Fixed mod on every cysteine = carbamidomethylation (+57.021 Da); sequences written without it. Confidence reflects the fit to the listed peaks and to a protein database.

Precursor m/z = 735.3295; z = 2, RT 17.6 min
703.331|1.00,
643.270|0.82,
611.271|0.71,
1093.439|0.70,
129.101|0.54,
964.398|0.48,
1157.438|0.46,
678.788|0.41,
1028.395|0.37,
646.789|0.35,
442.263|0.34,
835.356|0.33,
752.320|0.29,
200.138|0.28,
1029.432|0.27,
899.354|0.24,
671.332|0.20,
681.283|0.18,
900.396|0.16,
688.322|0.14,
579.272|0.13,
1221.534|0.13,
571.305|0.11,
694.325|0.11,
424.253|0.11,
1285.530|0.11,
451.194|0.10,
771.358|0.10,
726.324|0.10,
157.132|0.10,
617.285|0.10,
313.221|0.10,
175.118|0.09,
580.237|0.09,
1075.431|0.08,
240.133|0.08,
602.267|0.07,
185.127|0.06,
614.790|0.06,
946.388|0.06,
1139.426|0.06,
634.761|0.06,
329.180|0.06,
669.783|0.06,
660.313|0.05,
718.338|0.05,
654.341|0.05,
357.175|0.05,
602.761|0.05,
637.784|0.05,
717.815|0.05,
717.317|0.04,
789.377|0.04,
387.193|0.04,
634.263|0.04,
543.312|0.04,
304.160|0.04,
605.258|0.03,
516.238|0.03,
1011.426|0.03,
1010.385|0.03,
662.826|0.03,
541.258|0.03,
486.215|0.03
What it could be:
- IAKEEM[Oxidation]ATEM[Oxidation]ER, 99%
Share of listed intensity explained: 79% | Precursor neutral mass: 1468.644 Da | Stretches of unproven order: none
Marked peaks: y1 (175.12), y2 (304.16), y3 (451.19), y4 (580.24), y5 (681.28), y6 (752.32), y7 (899.35), y8 (1028.40), y9 (1157.44), y10 (1285.53), y10++ (643.27), y11++ (678.79), b2 (185.13), b3 (313.22), b4 (442.26), b5 (571.31), b6 (718.34), b7 (789.38), y3-CH4SO (387.19), y4-CH4SO (516.24), y5-CH4SO (617.29), y6-CH4SO (688.32), y7-CH4SO (835.36), y8-CH4SO (964.40), y8-H2O (1010.39), y9-CH4SO (1093.44), y9-H2O (1139.43), y10-CH4SO (1221.53), y10-CH4SO++ (611.27), y10-H2O++ (634.26), y10-NH3++ (634.76), y11-CH4SO++ (646.79), y11-H2O++ (669.78), b4-H2O (424.25), b6-CH4SO (654.34), a2 (157.13), a5 (543.31), precursor-CH4SO++ (703.33), precursor-H2O++ (726.32), int. AK (200.14), int. AKE (329.18)

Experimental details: The proteins were cleaved with trypsin. Acquired on Orbitrap Fusion Lumos with HCD.